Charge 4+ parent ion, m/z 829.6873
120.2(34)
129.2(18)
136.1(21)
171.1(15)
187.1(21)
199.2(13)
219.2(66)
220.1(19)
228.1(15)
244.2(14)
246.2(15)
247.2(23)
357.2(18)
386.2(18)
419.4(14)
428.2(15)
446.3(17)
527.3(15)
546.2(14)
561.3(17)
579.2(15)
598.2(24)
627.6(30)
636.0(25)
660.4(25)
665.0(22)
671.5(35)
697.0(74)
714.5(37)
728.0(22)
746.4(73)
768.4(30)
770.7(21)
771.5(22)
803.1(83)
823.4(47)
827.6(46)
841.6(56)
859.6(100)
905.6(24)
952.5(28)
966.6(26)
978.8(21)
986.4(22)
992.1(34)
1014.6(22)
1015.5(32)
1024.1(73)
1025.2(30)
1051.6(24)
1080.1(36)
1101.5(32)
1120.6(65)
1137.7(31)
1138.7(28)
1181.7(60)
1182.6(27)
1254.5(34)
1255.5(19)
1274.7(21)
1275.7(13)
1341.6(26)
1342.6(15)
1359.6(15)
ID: VALQDAGLSVSDIDDVILVGGQTRM[Oxidation]PM[Oxidation]VQKK
Posterior probability: 90%
Also possible: none found
Error: -0.4 ppm; Explained intensity: 32%; Bond coverage: 11 of 30
Identified fragments: y15(2+) 859.6; y14(2+) 803.1; y12(2+) 697.0; y6 746.4; y18(2+) 1024.1; y21(2+) 1181.7; b8 768.4; y17(2+) 966.6; b6 598.2; y23(2+) 1274.7; y3-NH3 386.2; b2 171.1; b5 527.3; y25(2+) 1359.6

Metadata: Enzymatic digestion was performed using trypsin. Fragmentation: HCD; instrument: Orbitrap Fusion. Low-resolution MS/MS; allow 0.5 m/z on fragment masses.